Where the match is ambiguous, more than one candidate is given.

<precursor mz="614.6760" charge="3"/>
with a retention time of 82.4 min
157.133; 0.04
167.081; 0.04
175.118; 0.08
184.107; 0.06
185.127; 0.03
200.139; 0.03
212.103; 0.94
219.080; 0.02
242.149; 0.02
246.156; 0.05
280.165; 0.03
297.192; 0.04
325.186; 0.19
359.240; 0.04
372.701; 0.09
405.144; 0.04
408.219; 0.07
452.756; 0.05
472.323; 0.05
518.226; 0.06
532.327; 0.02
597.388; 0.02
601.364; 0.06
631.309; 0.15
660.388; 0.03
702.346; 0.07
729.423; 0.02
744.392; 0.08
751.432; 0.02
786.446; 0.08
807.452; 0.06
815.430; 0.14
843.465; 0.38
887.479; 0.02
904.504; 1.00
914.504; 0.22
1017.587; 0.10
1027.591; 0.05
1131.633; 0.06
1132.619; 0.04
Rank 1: M(ox)ADAIILAIAGGQELLAR
Confidence in the match: confident
Elemental formula: C80H140N22O25S; Theoretical neutral mass: 1841.0081 Da; Precursor error: -1.0 ppm; Intensity explained: 34%; Protein's organism: Bos taurus; Neutral mass: 1841.006 Da; Order not shown by the fragments: M1-A2, D3-A4
Peak annotations:
ion	m/z
y1	175.12
b2	219.08
internal IAG	242.15
y2	246.16
y3	359.24
b4	405.14
y4	472.32
b5	518.23
y5	601.36
b6	631.31
y6	729.42
b7	744.39
b8-CH4SO	751.43
y7	786.45
b8	815.43
y8	843.47
y9	914.50
y10	1027.59

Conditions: Sample species: Bos taurus. Sample details: strain: German Holstein; material: kidney cortex and medulla; medium: total mixed ration, 15% crude protein. The protease here was trypsin. The mass spectrometer used for acquisition was Q Exactive HF.